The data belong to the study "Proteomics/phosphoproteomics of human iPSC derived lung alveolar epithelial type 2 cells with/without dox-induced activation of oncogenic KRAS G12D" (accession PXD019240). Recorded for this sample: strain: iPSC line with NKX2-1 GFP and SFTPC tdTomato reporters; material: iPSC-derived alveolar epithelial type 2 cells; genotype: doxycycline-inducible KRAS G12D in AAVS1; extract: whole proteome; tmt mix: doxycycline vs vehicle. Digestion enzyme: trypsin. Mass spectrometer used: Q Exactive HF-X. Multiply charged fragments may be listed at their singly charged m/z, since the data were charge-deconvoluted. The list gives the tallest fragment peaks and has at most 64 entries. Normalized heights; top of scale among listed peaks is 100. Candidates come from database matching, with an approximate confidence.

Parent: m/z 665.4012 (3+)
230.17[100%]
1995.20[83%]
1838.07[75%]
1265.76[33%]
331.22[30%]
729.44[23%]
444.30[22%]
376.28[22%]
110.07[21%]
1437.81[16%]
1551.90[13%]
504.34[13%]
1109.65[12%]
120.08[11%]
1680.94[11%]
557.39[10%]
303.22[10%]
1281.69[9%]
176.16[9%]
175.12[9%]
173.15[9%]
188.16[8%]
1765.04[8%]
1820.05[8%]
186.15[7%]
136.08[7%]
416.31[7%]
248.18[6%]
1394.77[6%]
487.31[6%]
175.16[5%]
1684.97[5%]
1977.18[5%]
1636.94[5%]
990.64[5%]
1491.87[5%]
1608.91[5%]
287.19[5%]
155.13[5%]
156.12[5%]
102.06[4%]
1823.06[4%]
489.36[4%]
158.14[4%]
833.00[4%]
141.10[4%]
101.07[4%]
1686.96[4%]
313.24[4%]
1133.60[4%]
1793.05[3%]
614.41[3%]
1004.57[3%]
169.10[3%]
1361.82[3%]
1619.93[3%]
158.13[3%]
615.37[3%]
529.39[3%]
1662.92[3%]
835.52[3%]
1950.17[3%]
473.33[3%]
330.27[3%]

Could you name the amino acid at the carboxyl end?
Lysine (K)

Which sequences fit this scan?
(+229.16)-TIIGDFQK(+229.16)EQK(+229.16)
Est. probability: 0.99
Alternatives: none close

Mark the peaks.
101.07 (immonium Q), 102.06 (immonium E), 120.08 (immonium F), 230.17 (intact tag), 303.22 (a_1), 331.22 (b_1), 376.28 (y_1), 416.31 (a_2), 444.30 (b_2), 487.31 (y_2-17), 504.34 (y_2), 529.39 (a_3), 557.39 (b_3), 614.41 (b_4), 615.37 (y_3-18), 729.44 (b_5), 990.64 (y_4), 1004.57 (b_7), 1265.76 (y_6), 1361.82 (b_8), 1437.81 (y_8)

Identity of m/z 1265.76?
m/z 1265.76 is labelled y_6, which refers to the last 6 residues (FQKEQK), charge 1+.

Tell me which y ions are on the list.
y1, y2, y4, y6 and y8.

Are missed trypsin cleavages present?
Yes: after K8 (1 in all).

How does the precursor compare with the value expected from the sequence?
From the calculated m/z, 665.4012, an error of +0.1 ppm follows.